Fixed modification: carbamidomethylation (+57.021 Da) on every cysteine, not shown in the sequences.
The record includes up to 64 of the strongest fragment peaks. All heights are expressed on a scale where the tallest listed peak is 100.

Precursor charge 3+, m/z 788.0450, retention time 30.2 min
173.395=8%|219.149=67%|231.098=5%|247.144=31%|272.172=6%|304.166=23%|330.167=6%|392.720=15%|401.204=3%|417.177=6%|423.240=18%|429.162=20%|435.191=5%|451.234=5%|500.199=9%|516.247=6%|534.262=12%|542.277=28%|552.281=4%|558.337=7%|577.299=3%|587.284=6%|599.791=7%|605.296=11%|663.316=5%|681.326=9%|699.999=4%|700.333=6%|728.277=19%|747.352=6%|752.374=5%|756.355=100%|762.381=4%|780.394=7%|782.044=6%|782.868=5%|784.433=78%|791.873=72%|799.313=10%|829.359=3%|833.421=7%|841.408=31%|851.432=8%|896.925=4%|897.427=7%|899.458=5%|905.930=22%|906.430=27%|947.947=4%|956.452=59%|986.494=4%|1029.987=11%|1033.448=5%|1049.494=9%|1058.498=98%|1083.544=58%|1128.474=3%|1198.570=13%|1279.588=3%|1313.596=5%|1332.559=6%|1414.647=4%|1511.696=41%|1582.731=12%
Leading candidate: FVGFTEVAPTDDPSDPEGTKPR (almost certain)
Mods: none; Precursor mass error: +0.3 ppm; Bonds covered: 16 of 21; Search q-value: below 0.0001; Residues whose order the peaks leave open: F1-V2, P16-E17, G18-K20, P21-R22
Interpreted peaks:
mz,ion
272.17,y2 +PR
558.34,y5 +GTK
784.43,y7 +PE
392.72,y7(2+)
899.46,y8 +D
986.49,y9 +S
1083.54,y10 +P
542.28,y10(2+)
1198.57,y11 +D
599.79,y11(2+)
1313.60,y12 +D
1414.65,y13 +T
1511.70,y14 +P
756.36,y14(2+)
1582.73,y15 +A
791.87,y15(2+)
841.41,y16(2+) +V
905.93,y17(2+) +E
956.45,y18(2+) +T
1029.99,y19(2+) +F
1058.50,y20(2+) +G
247.14,b2 +FV
304.17,b3 +G
451.23,b4 +F
552.28,b5 +T
681.33,b6 +E
780.39,b7 +V
851.43,b8 +A
1279.59,b12
747.35,y14-H2O(2+)
782.87,y15-H2O(2+)
896.93,y17-H2O(2+)
947.95,y18-NH3(2+)
1049.49,y20-H2O(2+)
663.32,b6-H2O
762.38,b7-H2O
833.42,b8-H2O
219.15,a2
423.24,a4
782.04,parent-H2O(3+)
231.10,int. TE
330.17,int. TEV
401.20,int. TEVA
429.16,int. PTDD
435.19,int. GFTE
897.43,y17-H2O(2+) iso1
906.43,y17(2+) iso1

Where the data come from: Organism of origin: Ferrimicrobium acidiphilum DSM 19497. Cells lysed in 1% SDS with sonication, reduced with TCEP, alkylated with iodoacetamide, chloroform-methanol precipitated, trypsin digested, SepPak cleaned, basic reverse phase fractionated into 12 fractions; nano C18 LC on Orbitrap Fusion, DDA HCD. Sample details: run type: fraction series; strain: DSM 19497; material: cells; fraction: basic reverse phase fraction 08. Digest: trypsin. Instrument and fragmentation method: Orbitrap Fusion, HCD.